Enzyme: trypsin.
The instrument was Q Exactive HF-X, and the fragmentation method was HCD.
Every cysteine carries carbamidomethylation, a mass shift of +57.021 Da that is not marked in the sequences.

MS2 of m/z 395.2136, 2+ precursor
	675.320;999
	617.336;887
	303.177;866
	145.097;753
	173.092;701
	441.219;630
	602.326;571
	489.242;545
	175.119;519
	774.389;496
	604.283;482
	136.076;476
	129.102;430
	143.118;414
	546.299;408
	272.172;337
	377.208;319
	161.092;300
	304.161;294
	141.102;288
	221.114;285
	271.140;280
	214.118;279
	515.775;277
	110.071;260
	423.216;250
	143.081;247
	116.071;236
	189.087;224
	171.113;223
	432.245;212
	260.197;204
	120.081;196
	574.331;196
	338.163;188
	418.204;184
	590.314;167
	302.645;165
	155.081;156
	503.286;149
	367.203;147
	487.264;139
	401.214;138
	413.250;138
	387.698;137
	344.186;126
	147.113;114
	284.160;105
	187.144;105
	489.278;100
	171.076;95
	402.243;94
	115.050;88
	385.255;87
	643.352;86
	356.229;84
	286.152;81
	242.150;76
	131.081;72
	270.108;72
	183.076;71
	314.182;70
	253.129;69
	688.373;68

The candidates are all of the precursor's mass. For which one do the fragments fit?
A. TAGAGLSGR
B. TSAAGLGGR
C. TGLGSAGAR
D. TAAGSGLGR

Candidate D: TAAGSGLGR. Matched b and y ion counts: 5 for A, 4 for B, 3 for C and 7 for D.

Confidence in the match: confident
Interpreted peaks: 175.12 y1+ | 402.24 y4+ | 489.28 y5+ | 546.30 y6+ | 617.34 y7+ | 688.37 y8+ | 173.09 b2+ | 155.08 b2-H2O+ | 145.10 a2+